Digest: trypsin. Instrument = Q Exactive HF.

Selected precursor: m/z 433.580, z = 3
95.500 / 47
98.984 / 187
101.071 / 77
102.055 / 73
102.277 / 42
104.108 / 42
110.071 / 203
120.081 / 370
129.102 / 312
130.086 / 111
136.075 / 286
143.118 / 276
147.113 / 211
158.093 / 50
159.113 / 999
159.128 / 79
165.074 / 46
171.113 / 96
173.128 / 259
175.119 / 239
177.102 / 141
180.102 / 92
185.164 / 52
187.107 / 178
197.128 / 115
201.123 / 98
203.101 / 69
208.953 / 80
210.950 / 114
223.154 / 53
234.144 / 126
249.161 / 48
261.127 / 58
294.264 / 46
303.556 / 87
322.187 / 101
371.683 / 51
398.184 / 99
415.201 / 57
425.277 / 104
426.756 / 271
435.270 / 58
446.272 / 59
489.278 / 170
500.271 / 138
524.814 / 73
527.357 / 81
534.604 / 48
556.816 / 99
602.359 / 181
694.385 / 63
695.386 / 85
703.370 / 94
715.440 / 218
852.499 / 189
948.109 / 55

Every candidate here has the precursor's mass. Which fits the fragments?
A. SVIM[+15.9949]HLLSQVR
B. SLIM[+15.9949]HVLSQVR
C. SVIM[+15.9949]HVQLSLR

Chosen: A (SVIM[+15.9949]HLLSQVR).

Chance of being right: 99%
Labelled peaks: 159.113 -> a2+ | 426.756 -> y7++ | 175.119 -> y1+ | 715.440 -> y6+ | 110.071 -> Imm-H | 852.499 -> y7+ | 602.359 -> y5+ | 187.107 -> b2+ | 489.278 -> y4+ | 500.271 -> y8++ | 398.184 -> IM[+15.9949]H internal | 556.816 -> y9++ | 101.071 -> Imm-Q | 524.814 -> y9-CH4SO++ | 158.093 -> y1-NH3+